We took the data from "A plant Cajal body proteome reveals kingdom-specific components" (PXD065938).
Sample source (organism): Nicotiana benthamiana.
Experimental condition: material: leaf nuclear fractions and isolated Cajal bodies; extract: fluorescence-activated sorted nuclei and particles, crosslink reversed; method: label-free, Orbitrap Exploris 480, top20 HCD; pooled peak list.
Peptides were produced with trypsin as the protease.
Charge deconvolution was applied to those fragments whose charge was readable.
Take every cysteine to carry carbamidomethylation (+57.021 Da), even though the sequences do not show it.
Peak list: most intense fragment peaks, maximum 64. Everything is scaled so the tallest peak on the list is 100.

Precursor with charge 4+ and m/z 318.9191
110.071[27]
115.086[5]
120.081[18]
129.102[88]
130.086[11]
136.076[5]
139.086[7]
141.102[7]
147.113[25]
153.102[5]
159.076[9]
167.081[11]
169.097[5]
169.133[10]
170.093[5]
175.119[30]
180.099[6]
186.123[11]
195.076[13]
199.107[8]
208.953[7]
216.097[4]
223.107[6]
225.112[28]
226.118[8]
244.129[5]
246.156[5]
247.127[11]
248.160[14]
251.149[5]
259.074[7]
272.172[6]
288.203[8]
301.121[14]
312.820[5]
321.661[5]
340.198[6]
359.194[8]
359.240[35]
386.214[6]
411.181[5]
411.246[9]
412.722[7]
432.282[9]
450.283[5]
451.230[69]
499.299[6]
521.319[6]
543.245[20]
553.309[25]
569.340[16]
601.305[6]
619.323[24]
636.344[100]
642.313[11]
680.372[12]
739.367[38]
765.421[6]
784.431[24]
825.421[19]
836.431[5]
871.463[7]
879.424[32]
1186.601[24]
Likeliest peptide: DKTGSSQHAITK [almost certain]
Share of listed intensity explained: 26%; Backbone bonds with an ion: 7 of 11; Measured neutral mass: 1271.647 Da
Annotated peaks: y1 = 147.113; y2 = 248.160; y4 = 432.282; y5 = 569.340; y7 = 784.431; y8 = 871.463; b2 = 244.129; y1-H2O = 129.102; y1-NH3 = 130.086; y6-NH3 = 680.372; y6-H2O(2+) = 340.198; b2-H2O = 226.118; H immonium = 110.071